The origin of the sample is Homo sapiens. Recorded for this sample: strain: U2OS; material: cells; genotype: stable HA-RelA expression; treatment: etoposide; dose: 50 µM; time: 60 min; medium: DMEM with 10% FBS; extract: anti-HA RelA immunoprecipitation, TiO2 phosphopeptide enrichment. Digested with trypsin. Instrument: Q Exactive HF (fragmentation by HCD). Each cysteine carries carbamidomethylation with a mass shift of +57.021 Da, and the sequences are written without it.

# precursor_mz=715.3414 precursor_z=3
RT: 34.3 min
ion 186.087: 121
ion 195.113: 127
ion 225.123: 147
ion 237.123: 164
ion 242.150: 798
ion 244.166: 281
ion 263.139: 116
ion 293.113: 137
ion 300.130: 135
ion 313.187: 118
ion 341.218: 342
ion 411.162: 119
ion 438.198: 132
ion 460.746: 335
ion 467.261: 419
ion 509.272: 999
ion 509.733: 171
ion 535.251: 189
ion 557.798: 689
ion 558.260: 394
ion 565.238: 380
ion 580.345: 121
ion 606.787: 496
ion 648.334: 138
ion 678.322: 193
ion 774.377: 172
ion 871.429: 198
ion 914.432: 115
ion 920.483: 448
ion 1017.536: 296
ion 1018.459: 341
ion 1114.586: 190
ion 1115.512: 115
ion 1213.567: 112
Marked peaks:
186.09,internal GQ
195.11,internal PP
225.12,b2-NH3
242.15,b2
244.17,y2
263.14,internal VY
293.11,internal YE
300.13,internal GGGQ
313.19,y3-H3PO4
341.22,b3
411.16,y3
438.20,internal PPQD
460.75,y9-H3PO4++
467.26,y5-H3PO4
509.27,y10-H3PO4++
509.73,y9++
535.25,internal PPPQD
557.80,y11-H3PO4++
558.26,y10++
565.24,y5
580.35,y6-H3PO4
606.79,y11++
648.33,internal PPPQDL
678.32,y6
914.43,b9-H2O
920.48,y9-H3PO4
1017.54,y10-H3PO4
1018.46,y9
1114.59,y11-H3PO4
1115.51,y10
Candidate peptides:
1. LQVYEGGGQPPPQDLPGS(ph)PK: probable, 90%
Precursor error: +1.7 ppm | Intensity explained: 93% | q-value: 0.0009 | Protein: Kinesin-like protein KIF18B (KIF18B, Q86Y91) | Protein positions: 387-406 | Taxon: Homo sapiens | Order taken from the database: L1-Q2, Y4-Q9, P12-D14, P16-G17, P19-K20